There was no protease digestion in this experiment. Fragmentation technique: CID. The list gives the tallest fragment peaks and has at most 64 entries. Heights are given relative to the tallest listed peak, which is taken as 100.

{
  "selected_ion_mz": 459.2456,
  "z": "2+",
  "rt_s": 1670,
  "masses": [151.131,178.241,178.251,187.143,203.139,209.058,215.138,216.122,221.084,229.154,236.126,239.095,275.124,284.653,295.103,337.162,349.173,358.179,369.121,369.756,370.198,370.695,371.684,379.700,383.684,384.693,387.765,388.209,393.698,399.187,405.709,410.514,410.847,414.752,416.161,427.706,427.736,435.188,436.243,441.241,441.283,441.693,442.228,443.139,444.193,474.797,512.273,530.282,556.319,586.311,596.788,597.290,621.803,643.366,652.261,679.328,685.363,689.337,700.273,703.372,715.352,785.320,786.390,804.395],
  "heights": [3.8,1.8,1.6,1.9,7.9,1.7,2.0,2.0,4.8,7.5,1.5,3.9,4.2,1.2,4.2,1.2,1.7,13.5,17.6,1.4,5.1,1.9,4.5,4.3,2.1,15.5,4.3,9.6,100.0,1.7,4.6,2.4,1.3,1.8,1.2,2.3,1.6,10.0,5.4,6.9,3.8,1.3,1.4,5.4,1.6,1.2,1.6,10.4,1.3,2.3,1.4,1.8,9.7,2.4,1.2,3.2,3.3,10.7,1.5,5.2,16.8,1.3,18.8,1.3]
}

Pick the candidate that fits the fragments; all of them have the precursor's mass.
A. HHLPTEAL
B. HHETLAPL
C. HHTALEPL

Pick A, HHLPTEAL. Matched ions (b and y): 10 for A, 6 for B and 6 for C.

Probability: 99%
Interpreted peaks: 203.139 [y2] | 275.124 [b2] | 284.653 [b5-H2O^2+] | 349.173 [b6-H2O^2+] | 358.179 [b6^2+] | 370.198 [b3-H2O] | 384.693 [b7-H2O^2+] | 388.209 [b3] | 393.698 [b7^2+] | 399.187 [internal-PTEA] | 512.273 [y5-H2O] | 530.282 [y5] | 586.311 [b5] | 643.366 [y6] | 715.352 [b6] | 786.390 [b7]